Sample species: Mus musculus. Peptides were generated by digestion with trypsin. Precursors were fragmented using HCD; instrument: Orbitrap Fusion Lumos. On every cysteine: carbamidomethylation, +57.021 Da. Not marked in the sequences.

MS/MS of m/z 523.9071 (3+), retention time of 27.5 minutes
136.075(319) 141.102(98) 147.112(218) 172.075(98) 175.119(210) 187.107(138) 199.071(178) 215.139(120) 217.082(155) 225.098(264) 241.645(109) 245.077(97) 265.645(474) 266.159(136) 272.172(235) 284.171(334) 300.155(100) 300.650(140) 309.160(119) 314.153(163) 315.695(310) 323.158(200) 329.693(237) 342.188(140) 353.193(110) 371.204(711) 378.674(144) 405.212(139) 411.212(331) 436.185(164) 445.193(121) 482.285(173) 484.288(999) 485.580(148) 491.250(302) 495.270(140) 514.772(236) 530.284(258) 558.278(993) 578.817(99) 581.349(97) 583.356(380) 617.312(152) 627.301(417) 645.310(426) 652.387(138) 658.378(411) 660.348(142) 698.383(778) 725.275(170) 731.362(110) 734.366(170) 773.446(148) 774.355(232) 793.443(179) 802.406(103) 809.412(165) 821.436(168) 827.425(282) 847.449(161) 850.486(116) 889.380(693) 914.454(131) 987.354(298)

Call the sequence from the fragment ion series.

The precursor ion (m/z 523.9071, charge 3+) has a neutral mass of 1568.699 Da.

From a start of water plus a proton (19.018), the y ions read from the C-terminal end:
y1 147.112: +128.094 = K
y2 284.171: +137.059 = H
y3 371.204: +87.033 = S
y4 484.288: +113.084 = L/I
y5 583.356: +99.068 = V
y6 698.383: +115.027 = D
y7 827.425: +129.042 = E
y8 914.454: +87.029 = S
From the last y ion up to MH+: 655.25 = a gap of unknown composition

We read the b series from the N-terminus, starting from a proton (1.007):
b ion 342.188: +341.181 = a gap of unknown composition
b ion 987.354: +645.166 = a gap of unknown composition

Across the two ladders, b 342.188 to the complement of y 914.454: 314.07 = a gap of unknown composition

These steps get as far as <341.181><314.07>SEDVLSHK, leaving the gaps open. Each L may be isoleucine.

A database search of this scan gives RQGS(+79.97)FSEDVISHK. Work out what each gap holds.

- RQG: calculated 341.181, observed 341.181
- S(+79.97)F: calculated 314.067, observed 314.07
Peptide mass: 1568.698 Da (calculated).

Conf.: confident
Marked peaks: [(147.112, "y1"), (199.071, "int SE-18"), (217.082, "int SE"), (225.098, "int SH"), (245.077, "int ED"), (266.159, "y2-18"), (284.171, "y2"), (323.158, "b6-98(2+)"), (342.188, "b3"), (353.193, "y3-18"), (371.204, "y3"), (405.212, "y7-18(2+)"), (411.212, "b4-98"), (445.193, "b8-98(2+)"), (484.288, "y4"), (491.250, "parent-98(3+)"), (558.278, "b5-98"), (583.356, "y5"), (645.310, "b6-98"), (698.383, "y6"), (725.275, "b6-18"), (774.355, "b7-98"), (809.412, "y7-18"), (827.425, "y7"), (889.380, "b8-98"), (914.454, "y8"), (987.354, "b8")]